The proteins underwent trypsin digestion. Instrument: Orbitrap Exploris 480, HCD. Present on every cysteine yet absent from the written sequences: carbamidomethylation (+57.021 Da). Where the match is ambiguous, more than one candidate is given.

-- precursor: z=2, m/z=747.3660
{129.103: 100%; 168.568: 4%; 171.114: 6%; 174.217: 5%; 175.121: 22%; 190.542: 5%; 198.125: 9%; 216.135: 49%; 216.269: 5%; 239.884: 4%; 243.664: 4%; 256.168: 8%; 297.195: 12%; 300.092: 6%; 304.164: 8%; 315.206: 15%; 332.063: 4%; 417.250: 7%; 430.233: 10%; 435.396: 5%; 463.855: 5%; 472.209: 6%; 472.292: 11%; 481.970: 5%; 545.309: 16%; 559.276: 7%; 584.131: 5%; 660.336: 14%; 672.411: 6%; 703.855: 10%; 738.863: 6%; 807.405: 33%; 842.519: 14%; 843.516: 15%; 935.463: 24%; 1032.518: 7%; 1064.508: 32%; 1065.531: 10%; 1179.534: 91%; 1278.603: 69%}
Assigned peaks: 175.12 y1, 304.16 y2, 417.25 y3, 545.31 y4, 660.34 y5, 807.41 y6, 935.46 y7, 1064.51 y8, 1179.53 y9, 1278.60 y10, 703.86 y11++, 216.14 b2, 315.21 b3, 430.23 b4, 559.28 b5, 198.13 b2-H2O, 297.20 b3-H2O, 738.86 parent-NH3++, 472.21 internal-VDEQ
Candidate: SKVDEQFDQLER
Confidence in the match: 0.99
Modified residues: none | Backbone bonds with an ion: 11 of 11 | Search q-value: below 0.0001 | Neutral mass: 1492.717 Da